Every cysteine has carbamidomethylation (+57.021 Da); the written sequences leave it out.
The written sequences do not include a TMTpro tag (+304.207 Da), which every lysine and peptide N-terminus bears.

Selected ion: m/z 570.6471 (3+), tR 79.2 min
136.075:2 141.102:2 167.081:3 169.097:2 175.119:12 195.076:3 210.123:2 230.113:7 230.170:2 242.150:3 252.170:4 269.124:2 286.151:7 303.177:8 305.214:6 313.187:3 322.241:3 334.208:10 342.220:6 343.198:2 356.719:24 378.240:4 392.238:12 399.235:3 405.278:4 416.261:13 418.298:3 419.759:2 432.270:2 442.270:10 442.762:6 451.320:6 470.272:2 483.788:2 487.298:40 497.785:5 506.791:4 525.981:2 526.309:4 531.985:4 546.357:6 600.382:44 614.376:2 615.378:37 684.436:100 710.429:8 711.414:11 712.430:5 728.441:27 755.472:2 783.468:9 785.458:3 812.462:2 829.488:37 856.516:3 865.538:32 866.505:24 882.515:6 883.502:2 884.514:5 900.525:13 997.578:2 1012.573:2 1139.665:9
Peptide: QLS[+79.9663]PATQLAIQR [high, 98%]
PTMs: phosphorylation on S3; Calculated monoisotopic mass: 1708.9198 Da; Precursor mass error: -0.2 ppm
Ion assignments: 600.382 (y5+) | 487.298 (y4+) | 615.378 (b3-H3PO4+) | 829.488 (y7+) | 728.441 (y6+) | 416.261 (y3+) | 900.525 (y8+) | 175.119 (y1+) | 711.414 (y6-NH3+) | 783.468 (b5-H3PO4+) | 303.177 (y2+) | 230.113 (int TQ) | 286.151 (y2-NH3+) | 882.515 (y8-H2O+) | 546.357 (b2+) | 305.214 (tag ion) | 884.514 (b6-H3PO4+) | 712.430 (b4-H3PO4+) | 405.278 (a1+) | 313.187 (int QLA) | 242.150 (int QL) | 399.235 (y3-NH3+) | 997.578 (y9+) | 470.272 (y4-NH3+) | 343.198 (int TQL) | 883.502 (y8-NH3+) | 141.102 (int PA-CO) | 812.462 (y7-NH3+) | 1012.573 (b7-H3PO4+) | 169.097 (int PA)

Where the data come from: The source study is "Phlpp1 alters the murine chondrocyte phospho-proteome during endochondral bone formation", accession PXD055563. The sample was obtained from Mus musculus. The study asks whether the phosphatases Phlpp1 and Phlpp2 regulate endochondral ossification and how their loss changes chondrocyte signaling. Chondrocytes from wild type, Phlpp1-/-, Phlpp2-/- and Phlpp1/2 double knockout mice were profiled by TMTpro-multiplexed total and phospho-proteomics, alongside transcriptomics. Recorded for this sample: material: chondrocytes; extract: phosphopeptide enriched (Fe-NTA); fraction: 08. The protein sample was treated with trypsin for digestion. Data were collected on Orbitrap Fusion Lumos.